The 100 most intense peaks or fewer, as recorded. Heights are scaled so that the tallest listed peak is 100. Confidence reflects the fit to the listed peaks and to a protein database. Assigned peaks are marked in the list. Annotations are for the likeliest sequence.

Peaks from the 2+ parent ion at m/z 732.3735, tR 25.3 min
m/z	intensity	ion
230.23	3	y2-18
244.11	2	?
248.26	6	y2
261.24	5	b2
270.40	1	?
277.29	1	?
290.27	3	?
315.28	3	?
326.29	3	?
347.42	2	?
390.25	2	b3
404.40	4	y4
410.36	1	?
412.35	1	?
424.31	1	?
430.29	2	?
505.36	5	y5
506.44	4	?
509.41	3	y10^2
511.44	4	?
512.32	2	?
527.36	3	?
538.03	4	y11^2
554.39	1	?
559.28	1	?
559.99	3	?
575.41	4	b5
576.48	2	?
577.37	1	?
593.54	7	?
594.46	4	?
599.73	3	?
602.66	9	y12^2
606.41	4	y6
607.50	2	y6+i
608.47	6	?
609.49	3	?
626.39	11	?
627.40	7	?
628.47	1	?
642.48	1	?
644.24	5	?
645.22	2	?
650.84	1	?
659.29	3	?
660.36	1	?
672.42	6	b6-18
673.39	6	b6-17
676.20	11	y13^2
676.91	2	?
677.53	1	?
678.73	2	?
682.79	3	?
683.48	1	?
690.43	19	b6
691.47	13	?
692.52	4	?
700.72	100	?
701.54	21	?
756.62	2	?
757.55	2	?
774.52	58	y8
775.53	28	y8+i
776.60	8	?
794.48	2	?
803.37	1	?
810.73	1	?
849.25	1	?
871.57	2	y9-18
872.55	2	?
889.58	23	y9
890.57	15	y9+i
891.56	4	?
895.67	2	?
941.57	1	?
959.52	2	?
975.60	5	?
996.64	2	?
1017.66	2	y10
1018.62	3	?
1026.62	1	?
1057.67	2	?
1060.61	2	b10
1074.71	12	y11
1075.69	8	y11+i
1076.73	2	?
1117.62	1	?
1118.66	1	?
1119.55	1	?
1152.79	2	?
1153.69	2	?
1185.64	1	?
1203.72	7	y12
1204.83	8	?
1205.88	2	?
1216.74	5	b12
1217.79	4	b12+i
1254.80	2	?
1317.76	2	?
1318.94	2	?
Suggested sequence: LM(ox)EGKDPATTGVTK
Certainty: high
Molecular formula: C61H106N16O23S; Monoisotopic mass: 1462.7337 Da; Bond coverage: 10 of 13; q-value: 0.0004; From protein: Tubulin polymerization promoting protein family member 2 (TPPP2, A0A8D0QLY7); Order not shown by the fragments: P7-A8, G11-V12, T13-K14

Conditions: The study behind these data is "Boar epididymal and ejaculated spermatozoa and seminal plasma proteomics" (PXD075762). organism=Sus scrofa domesticus. Sample details: strain: Pietrain; material: epididymal spermatozoa; health: mature fertile; fraction: gel band 16; extract: SDS extraction, SDS-PAGE in-gel tryptic digest. For digestion, trypsin was used. Setup: LTQ Orbitrap Velos, CID. Low-resolution MS/MS; allow 0.5 m/z on fragment masses.